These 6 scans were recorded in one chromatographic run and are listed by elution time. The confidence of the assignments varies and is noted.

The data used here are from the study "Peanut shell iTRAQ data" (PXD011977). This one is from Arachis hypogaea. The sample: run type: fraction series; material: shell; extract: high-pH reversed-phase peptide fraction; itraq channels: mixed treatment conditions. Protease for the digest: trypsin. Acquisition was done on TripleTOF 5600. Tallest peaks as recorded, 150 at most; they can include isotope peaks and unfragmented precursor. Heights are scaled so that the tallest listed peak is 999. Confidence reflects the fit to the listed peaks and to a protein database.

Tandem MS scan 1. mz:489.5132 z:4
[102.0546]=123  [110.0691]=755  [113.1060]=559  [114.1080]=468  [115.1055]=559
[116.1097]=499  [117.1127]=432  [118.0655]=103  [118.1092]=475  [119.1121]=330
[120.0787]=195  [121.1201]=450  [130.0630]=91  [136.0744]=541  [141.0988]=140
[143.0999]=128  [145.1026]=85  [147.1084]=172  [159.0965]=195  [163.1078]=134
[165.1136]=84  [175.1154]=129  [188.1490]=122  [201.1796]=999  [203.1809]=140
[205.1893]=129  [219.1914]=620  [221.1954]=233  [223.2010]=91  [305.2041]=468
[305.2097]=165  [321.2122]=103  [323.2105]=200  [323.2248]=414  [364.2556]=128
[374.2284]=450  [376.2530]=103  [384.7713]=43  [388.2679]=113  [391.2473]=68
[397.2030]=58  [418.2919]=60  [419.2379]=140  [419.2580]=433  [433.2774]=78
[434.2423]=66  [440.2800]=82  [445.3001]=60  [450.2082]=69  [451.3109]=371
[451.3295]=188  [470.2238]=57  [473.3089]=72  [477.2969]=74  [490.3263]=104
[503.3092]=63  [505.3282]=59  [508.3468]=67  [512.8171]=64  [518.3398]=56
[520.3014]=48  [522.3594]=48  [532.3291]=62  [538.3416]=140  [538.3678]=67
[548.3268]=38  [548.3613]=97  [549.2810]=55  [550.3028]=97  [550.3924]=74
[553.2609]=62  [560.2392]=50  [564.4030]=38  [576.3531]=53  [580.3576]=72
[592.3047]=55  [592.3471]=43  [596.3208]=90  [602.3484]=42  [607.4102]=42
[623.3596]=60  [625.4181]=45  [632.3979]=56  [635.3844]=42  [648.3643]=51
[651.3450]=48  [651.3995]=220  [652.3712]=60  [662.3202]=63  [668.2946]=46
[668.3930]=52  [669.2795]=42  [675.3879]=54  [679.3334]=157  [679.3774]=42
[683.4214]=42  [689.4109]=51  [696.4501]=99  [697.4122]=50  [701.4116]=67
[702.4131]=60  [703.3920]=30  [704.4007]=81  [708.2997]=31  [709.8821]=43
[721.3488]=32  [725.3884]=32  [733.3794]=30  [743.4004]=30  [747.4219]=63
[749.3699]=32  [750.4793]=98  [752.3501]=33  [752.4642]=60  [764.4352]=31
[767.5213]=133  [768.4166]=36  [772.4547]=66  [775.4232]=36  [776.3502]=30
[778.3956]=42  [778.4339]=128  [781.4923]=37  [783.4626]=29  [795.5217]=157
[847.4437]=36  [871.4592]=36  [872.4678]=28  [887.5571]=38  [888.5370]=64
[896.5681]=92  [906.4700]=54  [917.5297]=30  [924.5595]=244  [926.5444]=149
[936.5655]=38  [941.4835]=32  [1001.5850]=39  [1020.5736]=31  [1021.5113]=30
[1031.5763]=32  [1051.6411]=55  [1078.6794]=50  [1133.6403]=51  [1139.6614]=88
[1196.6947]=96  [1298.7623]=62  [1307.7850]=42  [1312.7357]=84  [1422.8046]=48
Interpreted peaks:
451.3109 y1 +K[+304.2054]
538.3416 y2 +S
701.4116 y3 +Y
772.4547 y4 +A
419.2580 b1 +[+304.2054]-N
550.3028 b2 +M
679.3334 b3 +E
778.3956 b4 +V
906.4700 b5 +Q
662.3202 b3-NH3
651.3450 a3
102.0546 E immonium
136.0744 Y immonium
113.1060 tag reporter
114.1080 tag reporter
115.1055 tag reporter
116.1097 tag reporter
117.1127 tag reporter
118.1092 tag reporter
119.1121 tag reporter
121.1201 tag reporter
702.4131 y3 M+1
First choice: [+304.2054]-NMEVQNYAYSK[+304.2054] (almost certain)
Theoretical neutral mass: 1954.0080 Da; Cleavages seen: 9 of 10

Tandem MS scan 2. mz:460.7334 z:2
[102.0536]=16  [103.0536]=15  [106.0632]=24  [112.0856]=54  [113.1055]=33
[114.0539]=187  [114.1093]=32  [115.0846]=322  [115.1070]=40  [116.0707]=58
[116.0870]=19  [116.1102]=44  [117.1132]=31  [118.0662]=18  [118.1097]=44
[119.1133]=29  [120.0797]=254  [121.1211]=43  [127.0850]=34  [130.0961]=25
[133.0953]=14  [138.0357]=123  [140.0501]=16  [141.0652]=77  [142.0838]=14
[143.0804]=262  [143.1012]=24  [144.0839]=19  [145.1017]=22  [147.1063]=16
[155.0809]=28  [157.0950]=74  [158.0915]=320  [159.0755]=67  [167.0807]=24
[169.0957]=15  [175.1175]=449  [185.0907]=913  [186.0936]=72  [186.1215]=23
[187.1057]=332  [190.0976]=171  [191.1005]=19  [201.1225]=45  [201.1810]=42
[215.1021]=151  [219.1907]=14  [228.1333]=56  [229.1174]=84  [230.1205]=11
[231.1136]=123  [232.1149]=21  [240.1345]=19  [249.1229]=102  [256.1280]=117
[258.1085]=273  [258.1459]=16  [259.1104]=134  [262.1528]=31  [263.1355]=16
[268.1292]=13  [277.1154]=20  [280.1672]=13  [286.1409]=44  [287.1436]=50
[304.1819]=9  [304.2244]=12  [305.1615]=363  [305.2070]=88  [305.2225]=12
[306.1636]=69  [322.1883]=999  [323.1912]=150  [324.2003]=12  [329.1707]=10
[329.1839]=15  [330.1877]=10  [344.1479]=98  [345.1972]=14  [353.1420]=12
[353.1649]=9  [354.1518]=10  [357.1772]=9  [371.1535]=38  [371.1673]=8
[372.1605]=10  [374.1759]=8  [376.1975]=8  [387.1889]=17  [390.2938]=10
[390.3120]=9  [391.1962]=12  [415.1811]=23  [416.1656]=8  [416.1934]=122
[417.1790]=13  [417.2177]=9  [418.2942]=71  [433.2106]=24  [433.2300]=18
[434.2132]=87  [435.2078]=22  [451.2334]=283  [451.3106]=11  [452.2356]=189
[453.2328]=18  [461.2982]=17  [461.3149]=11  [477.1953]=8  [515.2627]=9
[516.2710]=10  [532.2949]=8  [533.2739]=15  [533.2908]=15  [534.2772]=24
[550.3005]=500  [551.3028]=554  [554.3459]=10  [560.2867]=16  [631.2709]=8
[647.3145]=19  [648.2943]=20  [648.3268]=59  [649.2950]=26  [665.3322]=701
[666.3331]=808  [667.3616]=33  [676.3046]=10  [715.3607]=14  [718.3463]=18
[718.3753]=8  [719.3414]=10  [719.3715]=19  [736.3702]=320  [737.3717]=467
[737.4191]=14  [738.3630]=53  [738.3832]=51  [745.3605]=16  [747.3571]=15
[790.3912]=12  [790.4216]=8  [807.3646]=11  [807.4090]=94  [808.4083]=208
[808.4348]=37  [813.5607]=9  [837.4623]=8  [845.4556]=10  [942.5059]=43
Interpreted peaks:
175.1175 y1 +R
322.1883 y2 +F
451.2334 y3 +E
550.3005 y4 +V
665.3322 y5 +D
736.3702 y6 +A
807.4090 y7 +A
185.0907 b2 +[+42.0106]-AA
256.1280 b3 +A
371.1535 b4 +D
158.0915 y1-NH3
305.1615 y2-NH3
434.2132 y3-NH3
532.2949 y4-H2O
533.2739 y4-NH3
647.3145 y5-H2O
648.2943 y5-NH3
718.3463 y6-H2O
790.3912 y7-NH3
167.0807 b2-H2O
353.1420 b4-H2O
157.0950 a2
228.1333 a3
143.0804 AA internal
201.1225 VE-CO internal
215.1021 DV internal
229.1174 VE internal
258.1085 AAD internal
286.1409 ADV internal
344.1479 DVE internal
357.1772 AADV internal
415.1811 ADVE internal
113.1055 tag reporter
114.1093 tag reporter
115.1070 tag reporter
116.1102 tag reporter
117.1132 tag reporter
118.1097 tag reporter
119.1133 tag reporter
121.1211 tag reporter
144.0839 AA internal M+1
186.0936 b2 M+1
230.1205 VE internal M+1
306.1636 y2-NH3 M+1
323.1912 y2 M+1
372.1605 b4 M+1
First choice: [+42.0106]-AAADVEFR (almost certain)
Theoretical neutral mass: 919.4399 Da; Cleavages seen: 7 of 7

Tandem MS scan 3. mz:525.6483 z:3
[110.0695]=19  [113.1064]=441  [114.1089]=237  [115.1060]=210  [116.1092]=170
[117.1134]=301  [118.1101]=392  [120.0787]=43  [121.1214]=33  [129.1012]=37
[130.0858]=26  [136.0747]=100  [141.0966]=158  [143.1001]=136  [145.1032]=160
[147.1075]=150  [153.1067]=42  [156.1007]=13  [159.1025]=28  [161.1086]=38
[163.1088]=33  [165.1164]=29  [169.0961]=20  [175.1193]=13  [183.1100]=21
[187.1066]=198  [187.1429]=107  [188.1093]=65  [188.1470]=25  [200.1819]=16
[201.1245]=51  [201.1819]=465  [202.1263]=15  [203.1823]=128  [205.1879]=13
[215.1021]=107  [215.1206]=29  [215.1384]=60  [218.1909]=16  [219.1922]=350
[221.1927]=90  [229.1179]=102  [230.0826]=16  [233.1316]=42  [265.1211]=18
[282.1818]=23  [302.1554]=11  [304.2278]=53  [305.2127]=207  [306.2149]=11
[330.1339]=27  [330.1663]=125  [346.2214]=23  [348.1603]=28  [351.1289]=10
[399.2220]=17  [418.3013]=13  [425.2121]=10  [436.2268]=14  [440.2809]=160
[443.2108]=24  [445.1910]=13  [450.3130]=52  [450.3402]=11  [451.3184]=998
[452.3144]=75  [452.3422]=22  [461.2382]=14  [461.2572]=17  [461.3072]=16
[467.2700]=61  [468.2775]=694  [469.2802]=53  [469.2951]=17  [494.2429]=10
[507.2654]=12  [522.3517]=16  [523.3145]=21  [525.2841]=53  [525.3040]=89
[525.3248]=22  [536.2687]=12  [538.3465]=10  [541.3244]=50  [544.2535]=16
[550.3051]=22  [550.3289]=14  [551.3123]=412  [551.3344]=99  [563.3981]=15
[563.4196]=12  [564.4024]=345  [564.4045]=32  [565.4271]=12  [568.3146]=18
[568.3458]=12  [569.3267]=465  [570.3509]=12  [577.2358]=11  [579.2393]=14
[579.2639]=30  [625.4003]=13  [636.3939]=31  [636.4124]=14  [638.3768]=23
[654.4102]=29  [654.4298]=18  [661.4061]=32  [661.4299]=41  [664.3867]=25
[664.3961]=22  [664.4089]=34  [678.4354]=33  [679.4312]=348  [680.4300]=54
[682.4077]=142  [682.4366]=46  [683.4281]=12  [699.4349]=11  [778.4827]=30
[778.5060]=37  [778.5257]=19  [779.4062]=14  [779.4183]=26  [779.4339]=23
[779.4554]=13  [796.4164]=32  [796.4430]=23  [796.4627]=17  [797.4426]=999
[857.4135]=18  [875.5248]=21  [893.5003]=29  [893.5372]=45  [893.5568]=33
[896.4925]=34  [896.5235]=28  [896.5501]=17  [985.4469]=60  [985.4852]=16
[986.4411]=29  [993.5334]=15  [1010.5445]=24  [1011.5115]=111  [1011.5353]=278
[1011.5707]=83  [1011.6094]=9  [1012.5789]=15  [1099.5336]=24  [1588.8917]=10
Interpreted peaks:
451.3184 y1 +K[+304.2054]
564.4024 y2 +L
679.4312 y3 +D
778.5060 y4 +V
893.5372 y5 +D
468.2775 b1 +[+304.2054]-Y
569.3267 b2 +T
682.4077 b3 +L
797.4426 b4 +D
896.4925 b5 +V
1011.5353 b6 +D
661.4299 y3-H2O
875.5248 y5-H2O
551.3123 b2-H2O
664.3961 b3-H2O
779.4183 b4-H2O
993.5334 b6-H2O
440.2809 a1
541.3244 a2
654.4102 a3
187.1066 DV-CO internal
187.1429 TL-CO internal
201.1245 LD-CO internal
215.1021 DV internal
215.1384 TL internal
229.1179 LD internal
330.1663 TLD internal
136.0747 Y immonium
305.2127 intact tag
113.1064 tag reporter
114.1089 tag reporter
115.1060 tag reporter
116.1092 tag reporter
117.1134 tag reporter
118.1101 tag reporter
121.1214 tag reporter
188.1093 DV-CO internal M+1
188.1470 TL-CO internal M+1
202.1263 LD-CO internal M+1
306.2149 intact tag M+1
469.2802 b1 M+1
680.4300 y3 M+1
First choice: [+304.2054]-YTLDVDLK[+304.2054] (almost certain)
Theoretical neutral mass: 1573.9177 Da; Cleavages seen: 7 of 7

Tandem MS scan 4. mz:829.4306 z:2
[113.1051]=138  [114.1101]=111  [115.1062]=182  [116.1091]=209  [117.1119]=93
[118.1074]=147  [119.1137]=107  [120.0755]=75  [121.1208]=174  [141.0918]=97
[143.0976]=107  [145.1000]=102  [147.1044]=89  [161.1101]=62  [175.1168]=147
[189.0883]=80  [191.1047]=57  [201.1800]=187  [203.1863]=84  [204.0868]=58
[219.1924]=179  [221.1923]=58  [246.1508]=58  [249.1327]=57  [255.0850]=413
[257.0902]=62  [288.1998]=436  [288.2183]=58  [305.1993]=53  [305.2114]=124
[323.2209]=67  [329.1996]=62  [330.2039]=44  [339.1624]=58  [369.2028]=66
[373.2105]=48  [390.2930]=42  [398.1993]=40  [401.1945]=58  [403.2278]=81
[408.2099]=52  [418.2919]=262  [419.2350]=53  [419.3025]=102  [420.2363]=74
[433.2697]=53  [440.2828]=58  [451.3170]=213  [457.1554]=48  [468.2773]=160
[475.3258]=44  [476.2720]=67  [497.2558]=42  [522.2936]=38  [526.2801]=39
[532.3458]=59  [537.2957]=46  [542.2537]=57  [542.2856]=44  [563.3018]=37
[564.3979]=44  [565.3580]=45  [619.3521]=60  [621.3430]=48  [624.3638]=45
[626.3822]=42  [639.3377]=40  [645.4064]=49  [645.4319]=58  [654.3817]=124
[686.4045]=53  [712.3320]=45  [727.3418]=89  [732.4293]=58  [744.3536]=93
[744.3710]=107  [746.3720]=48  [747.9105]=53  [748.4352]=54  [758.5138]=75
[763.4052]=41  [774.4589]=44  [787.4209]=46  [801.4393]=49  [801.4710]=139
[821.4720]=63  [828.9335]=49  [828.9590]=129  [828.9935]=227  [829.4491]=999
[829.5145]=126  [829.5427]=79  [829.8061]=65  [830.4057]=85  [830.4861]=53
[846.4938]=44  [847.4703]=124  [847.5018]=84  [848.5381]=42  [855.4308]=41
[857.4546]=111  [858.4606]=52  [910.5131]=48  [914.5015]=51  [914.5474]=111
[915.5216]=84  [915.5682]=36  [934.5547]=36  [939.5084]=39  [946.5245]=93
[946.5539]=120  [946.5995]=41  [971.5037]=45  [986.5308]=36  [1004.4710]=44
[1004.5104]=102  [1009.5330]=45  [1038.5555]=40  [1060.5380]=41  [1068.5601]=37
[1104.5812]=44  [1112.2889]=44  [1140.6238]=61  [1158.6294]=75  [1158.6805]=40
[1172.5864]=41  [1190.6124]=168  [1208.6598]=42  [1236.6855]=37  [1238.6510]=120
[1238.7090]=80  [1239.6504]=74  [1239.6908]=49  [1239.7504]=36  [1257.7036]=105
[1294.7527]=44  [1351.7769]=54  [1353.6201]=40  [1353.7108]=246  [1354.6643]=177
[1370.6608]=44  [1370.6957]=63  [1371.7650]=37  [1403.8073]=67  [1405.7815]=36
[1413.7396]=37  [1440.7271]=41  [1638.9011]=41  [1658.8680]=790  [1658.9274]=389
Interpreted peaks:
175.1168 y1 +R
288.1998 y2 +I
403.2278 y3 +D
744.3536 y6 +PED
1004.5104 y8 +FI
1190.6124 y10 +SV
468.2773 b1 +[+304.2054]-Y
654.3817 b3 +SV
801.4393 b4 +F
1140.6238 b7 +IPE
1370.6608 b9 +DD
1172.5864 y10-H2O
537.2957 b2-H2O
440.2828 a1
626.3822 a3
305.2114 intact tag
113.1051 tag reporter
114.1101 tag reporter
115.1062 tag reporter
116.1091 tag reporter
117.1119 tag reporter
118.1074 tag reporter
119.1137 tag reporter
121.1208 tag reporter
First choice: [+304.2054]-YSVFIPEDDIR (almost certain)
Theoretical neutral mass: 1656.8666 Da; Cleavages seen: 8 of 10; Source protein: Exostosin GT47 domain-containing protein (Ahy_B06g081864, A0A444YM52)

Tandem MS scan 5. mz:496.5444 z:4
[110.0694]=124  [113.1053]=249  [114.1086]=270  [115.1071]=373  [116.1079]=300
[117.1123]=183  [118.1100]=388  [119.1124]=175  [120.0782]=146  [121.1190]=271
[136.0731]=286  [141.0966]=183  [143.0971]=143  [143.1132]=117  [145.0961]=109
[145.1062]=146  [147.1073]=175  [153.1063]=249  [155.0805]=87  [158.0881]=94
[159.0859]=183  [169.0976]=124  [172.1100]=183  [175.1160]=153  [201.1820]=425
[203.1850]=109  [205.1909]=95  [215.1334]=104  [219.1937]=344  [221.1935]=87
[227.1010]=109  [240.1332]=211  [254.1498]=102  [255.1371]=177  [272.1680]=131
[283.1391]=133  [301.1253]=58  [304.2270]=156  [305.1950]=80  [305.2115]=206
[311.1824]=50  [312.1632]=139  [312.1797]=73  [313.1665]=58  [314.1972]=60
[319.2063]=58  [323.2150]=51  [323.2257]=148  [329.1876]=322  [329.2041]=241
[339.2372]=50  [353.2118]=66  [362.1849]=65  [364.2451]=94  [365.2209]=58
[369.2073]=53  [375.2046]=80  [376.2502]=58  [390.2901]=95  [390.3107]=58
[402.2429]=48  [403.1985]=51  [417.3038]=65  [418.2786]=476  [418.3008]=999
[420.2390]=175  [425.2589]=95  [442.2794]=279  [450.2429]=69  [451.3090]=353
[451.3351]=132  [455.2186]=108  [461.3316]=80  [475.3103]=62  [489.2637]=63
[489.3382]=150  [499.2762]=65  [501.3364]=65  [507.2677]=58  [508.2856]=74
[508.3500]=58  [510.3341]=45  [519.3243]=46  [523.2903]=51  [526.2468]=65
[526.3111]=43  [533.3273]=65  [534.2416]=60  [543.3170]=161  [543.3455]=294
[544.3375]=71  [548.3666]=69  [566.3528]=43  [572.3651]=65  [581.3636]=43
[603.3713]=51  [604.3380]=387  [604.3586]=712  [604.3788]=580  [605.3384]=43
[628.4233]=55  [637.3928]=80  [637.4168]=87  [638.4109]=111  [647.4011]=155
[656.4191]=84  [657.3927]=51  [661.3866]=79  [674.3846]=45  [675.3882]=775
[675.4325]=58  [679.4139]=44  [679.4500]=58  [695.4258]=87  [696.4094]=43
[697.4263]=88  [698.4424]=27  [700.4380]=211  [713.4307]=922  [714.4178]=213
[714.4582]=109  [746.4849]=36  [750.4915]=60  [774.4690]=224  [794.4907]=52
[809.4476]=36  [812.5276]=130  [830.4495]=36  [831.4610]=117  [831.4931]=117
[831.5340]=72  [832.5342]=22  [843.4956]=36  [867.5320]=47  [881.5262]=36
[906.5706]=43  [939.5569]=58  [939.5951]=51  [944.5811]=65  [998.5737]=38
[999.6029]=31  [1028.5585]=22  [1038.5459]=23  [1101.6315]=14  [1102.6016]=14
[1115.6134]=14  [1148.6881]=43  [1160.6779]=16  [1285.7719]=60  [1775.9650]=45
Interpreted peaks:
637.3928 y2 +WK[+304.2054]
319.2063 y2²⁺
750.4915 y3 +I
881.5262 y4 +M
1115.6134 y6 +AY
418.3008 b1 +[+304.2054]-L
572.3651 b3 +PG
700.4380 b4 +Q
939.5569 b7 +PAA
390.3107 a1
136.0731 Y immonium
113.1053 tag reporter
114.1086 tag reporter
115.1071 tag reporter
116.1079 tag reporter
117.1123 tag reporter
118.1100 tag reporter
119.1124 tag reporter
121.1190 tag reporter
First choice: [+304.2054]-LPGQPAAYMIWK[+304.2054] (highly likely)
Theoretical neutral mass: 1982.1273 Da; Cleavages seen: 8 of 11
Likely co-fragmented peptide: [+304.2054]-LADAVGLTLGPR, 3+, precursor 496.30. Ions: y4 442.2794, b2 489.3382, y6 656.4191, b5 774.4690, b6 831.4931, b7 944.5811, y10 998.5737

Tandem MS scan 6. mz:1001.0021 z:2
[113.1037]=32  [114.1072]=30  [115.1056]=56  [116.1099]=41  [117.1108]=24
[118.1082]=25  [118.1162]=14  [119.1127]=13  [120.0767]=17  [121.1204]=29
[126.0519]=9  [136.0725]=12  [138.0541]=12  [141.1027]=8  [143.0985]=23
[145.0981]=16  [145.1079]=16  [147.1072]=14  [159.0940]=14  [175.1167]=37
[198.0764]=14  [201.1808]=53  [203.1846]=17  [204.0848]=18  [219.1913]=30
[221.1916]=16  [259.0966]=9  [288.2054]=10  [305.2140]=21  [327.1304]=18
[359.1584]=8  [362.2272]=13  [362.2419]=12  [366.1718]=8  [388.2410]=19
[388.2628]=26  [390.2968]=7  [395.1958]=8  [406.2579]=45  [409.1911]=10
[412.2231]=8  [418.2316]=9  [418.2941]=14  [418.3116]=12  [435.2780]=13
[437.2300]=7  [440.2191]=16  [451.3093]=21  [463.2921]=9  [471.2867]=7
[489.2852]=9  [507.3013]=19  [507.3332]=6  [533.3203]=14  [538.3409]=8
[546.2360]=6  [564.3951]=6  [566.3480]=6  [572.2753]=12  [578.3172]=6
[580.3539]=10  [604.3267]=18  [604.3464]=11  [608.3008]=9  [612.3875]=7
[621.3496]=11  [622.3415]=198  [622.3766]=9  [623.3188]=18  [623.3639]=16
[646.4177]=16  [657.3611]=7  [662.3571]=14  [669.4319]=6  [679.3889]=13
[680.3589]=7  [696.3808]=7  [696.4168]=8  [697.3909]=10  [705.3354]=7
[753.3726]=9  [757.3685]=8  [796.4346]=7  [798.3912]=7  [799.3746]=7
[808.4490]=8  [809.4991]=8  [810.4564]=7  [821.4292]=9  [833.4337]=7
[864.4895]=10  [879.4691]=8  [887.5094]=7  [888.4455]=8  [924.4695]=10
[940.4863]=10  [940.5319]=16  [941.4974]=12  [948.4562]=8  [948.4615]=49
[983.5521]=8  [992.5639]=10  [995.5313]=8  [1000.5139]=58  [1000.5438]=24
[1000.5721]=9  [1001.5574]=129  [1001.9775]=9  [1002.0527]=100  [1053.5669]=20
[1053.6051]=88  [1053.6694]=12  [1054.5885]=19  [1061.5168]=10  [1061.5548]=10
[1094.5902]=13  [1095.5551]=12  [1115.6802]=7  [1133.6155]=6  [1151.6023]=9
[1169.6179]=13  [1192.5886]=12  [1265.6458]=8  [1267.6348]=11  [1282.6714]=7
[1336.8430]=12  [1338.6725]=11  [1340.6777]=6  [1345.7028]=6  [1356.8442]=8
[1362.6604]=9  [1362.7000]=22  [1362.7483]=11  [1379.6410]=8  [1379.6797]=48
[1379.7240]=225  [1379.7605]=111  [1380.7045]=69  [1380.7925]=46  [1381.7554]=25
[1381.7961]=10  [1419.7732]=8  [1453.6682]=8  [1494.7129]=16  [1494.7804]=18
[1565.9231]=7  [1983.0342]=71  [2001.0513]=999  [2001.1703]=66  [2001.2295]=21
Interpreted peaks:
175.1167 y1 +R
288.2054 y2 +L
435.2780 y3 +F
696.3808 y5 +NF
1053.6051 y8 +IML
1282.6714 y10 +ND
1379.7240 y11 +P
1494.7129 y12 +D
798.3912 y13²⁺ +T
406.2579 b1 +[+304.2054]-T
507.3013 b2 +T
622.3415 b3 +D
833.4337 b5 +PN
948.4615 b6 +D
1061.5548 b7 +I
1192.5886 b8 +M
1151.6023 y9-NH3
1265.6458 y10-NH3
1362.7000 y11-NH3
604.3267 b3-H2O
2001.0513 prec
327.1304 DPN internal
409.1911 NFF internal
440.2191 PNDI internal
305.2140 intact tag
113.1037 tag reporter
114.1072 tag reporter
115.1056 tag reporter
116.1099 tag reporter
117.1108 tag reporter
118.1082 tag reporter
118.1162 tag reporter
119.1127 tag reporter
121.1204 tag reporter
First choice: [+304.2054]-TTDPNDIMLNFFLR (about even); else [+304.2054]-TTDPNDIMLNFFIR (about even)
The sequence fits with Ile and with Leu.